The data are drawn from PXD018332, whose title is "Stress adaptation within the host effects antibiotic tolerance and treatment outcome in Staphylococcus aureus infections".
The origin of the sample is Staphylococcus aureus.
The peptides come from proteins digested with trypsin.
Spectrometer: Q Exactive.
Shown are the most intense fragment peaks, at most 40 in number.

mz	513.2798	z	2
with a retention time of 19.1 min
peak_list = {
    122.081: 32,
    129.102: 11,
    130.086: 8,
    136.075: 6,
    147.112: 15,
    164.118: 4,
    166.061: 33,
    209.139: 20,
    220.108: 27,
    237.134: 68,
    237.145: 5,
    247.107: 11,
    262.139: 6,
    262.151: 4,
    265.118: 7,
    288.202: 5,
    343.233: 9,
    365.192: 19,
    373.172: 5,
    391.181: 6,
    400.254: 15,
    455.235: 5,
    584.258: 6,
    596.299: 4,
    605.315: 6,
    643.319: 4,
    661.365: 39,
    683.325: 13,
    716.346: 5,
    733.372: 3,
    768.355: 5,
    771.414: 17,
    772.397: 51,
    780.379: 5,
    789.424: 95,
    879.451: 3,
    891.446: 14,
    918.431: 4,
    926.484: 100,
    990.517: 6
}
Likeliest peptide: VHQFNGPVK 99%
Formula: C47H72N14O12
Share of listed intensity explained: 68%
Cleavages seen: 7 of 8
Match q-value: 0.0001
Source protein: Regulatory protein MsrR (msrR, Q931S1)
Position in protein: 70-78
Protein's organism: Staphylococcus aureus
Measured neutral mass: 1024.545 Da
Order not shown by the fragments: F4-N5
Peak assignments: 147.112 y1 | 343.233 y3 | 400.254 y4 | 661.365 y6 | 789.424 y7 | 926.484 y8 | 237.134 b2 | 365.192 b3 | 683.325 b6 | 780.379 b7 | 879.451 b8 | 129.102 y1-18 | 130.086 y1-17 | 772.397 y7-17 | 455.235 y8-17(2+) | 209.139 a2